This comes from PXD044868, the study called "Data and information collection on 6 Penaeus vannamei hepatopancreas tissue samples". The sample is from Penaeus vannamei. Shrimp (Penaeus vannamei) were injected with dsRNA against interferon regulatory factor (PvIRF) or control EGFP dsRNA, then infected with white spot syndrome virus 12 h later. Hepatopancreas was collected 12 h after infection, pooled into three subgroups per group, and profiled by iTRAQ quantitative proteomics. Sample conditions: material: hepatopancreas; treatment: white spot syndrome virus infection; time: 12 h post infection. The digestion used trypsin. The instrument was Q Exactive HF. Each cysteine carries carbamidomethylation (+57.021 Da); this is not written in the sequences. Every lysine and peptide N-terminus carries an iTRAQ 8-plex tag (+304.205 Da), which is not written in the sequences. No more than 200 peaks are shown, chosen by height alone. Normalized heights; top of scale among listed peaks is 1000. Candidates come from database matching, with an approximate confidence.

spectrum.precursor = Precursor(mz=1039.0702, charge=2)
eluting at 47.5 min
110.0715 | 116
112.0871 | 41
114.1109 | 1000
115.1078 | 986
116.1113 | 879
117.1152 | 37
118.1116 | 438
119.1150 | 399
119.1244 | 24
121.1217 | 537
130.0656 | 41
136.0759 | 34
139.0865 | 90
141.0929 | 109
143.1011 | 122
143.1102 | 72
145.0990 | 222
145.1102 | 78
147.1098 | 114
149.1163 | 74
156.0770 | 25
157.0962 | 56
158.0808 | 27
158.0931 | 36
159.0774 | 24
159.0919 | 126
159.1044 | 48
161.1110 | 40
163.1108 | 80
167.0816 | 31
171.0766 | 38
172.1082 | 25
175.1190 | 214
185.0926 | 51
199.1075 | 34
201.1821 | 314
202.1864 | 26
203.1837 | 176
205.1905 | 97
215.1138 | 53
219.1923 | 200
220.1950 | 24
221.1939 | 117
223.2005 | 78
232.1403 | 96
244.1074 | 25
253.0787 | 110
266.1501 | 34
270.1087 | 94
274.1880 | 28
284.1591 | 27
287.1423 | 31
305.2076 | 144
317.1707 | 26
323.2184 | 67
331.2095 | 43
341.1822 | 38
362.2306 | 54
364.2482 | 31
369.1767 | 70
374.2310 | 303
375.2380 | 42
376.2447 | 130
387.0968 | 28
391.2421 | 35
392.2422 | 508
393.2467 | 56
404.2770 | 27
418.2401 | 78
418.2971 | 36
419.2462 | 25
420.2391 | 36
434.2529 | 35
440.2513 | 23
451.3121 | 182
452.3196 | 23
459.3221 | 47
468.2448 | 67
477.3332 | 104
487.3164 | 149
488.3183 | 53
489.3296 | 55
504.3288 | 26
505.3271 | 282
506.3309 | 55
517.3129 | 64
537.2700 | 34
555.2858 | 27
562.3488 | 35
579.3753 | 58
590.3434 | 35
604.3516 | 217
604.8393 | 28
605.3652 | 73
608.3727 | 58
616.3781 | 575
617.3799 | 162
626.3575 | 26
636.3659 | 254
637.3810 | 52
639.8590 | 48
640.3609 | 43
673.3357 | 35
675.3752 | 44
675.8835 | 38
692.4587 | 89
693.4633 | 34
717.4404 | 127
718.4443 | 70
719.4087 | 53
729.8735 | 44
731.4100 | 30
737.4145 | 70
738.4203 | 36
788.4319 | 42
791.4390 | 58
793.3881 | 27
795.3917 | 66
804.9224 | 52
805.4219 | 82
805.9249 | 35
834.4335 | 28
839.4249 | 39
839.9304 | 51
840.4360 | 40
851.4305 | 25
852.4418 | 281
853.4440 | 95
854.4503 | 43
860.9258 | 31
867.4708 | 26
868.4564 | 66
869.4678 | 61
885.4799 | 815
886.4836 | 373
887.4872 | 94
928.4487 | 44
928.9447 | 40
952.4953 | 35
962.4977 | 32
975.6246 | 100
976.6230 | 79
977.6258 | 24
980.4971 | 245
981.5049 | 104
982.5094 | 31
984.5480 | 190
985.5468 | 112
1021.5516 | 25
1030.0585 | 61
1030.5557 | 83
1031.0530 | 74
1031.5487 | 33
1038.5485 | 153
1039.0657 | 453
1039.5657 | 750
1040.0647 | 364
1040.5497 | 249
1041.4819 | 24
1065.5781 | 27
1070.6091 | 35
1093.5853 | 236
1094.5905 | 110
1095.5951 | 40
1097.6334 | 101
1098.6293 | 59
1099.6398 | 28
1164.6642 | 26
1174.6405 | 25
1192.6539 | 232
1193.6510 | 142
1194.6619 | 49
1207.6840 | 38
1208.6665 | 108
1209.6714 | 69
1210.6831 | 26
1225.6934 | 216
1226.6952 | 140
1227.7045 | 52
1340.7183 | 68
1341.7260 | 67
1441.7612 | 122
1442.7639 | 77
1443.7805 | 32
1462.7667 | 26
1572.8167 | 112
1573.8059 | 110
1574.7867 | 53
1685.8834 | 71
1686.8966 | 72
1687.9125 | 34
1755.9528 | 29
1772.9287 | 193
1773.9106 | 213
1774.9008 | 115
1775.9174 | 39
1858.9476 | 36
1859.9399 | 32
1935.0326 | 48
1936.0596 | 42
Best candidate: SIMTDQLVPGDVVSVGR
Certainty: very high
Modified residues: only the fixed ones; Elemental formula: C82[13C]7H153N24[15N]O29S; Theoretical neutral mass: 2076.1192 Da; Mass error: +3.2 ppm; Share of listed intensity explained: 66%; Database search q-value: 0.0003; Species: Penaeus vannamei; Neutral mass: 2076.126 Da
Peak annotations: 114.1109: tag reporter; 115.1078: tag reporter; 116.1113: tag reporter; 885.4799: y(9); 1039.5657: precursor++ 13C; 616.3781: y(6); 121.1217: tag reporter; 392.2422: b(1); 1039.0657: precursor++; 118.1116: tag reporter; 119.1150: tag reporter; 886.4836: y(9) 13C; 1040.0647: precursor++ 13C2; 505.3271: b(2); 852.4418: b(5); 636.3659: b(3); 980.4971: b(6); 1093.5853: b(7); 1192.6539: b(8); 604.3516: y(12)-H2O++; 1225.6934: y(12); 175.1190: y(1); 984.5480: y(10); 617.3799: y(6) 13C; 487.3164: b(2)-H2O; 1193.6510: b(8) 13C; 1226.6952: y(12) 13C; 1441.7612: y(14); 985.5468: y(10) 13C; 1572.8167: y(15); 1094.5905: b(7) 13C; 1208.6665: y(12)-NH3; 981.5049: b(6) 13C; 477.3332: a(2); 1097.6334: y(11); 232.1403: y(2); 853.4440: b(5) 13C; 270.1087: int. PGD; 887.4872: y(9) 13C2; 1030.5557: precursor-H2O++ 13C; 418.2401: y(4); 1442.7639: y(14) 13C; 1031.0530: precursor-H2O++ 13C2; 1686.8966: y(16) 13C; 1685.8834: y(16); 737.4145: b(4); 369.1767: int. VPGD; 1209.6714: y(12)-NH3 13C; 1340.7183: y(13); 1341.7260: y(13) 13C; 468.2448: int. PGDVV; 868.4564: y(9)-NH3; 517.3129: y(5); 1030.0585: precursor-H2O++; 1098.6293: y(11) 13C; 608.3727: a(3); 157.0962: int. VG; 393.2467: b(1) 13C; 506.3309: b(2) 13C; 215.1138: y(2)-NH3; 719.4087: b(4)-H2O; 488.3183: b(2)-H2O 13C; 1227.7045: y(12) 13C2; 1194.6619: b(8) 13C2; 331.2095: y(3); 854.4503: b(5) 13C2; 788.4319: y(8); 112.0871: immonium R-NH3; 1095.5951: b(7) 13C2; 1207.6840: y(12)-H2O; 117.1152: tag reporter; 158.0931: y(1)-NH3; 738.4203: b(4) 13C; 1687.9125: y(16) 13C2; 1031.5487: precursor-H2O++ 13C3; 962.4977: b(6)-H2O; 982.5094: b(6) 13C2; 364.2482: a(1); 731.4100: y(7); 604.8393: y(12)-NH3++; 834.4335: b(5)-H2O; 1099.6398: y(11) 13C2; 1164.6642: a(8); 1210.6831: y(12)-NH3 13C2; 867.4708: y(9)-H2O; 1174.6405: b(8)-H2O; 419.2462: y(4) 13C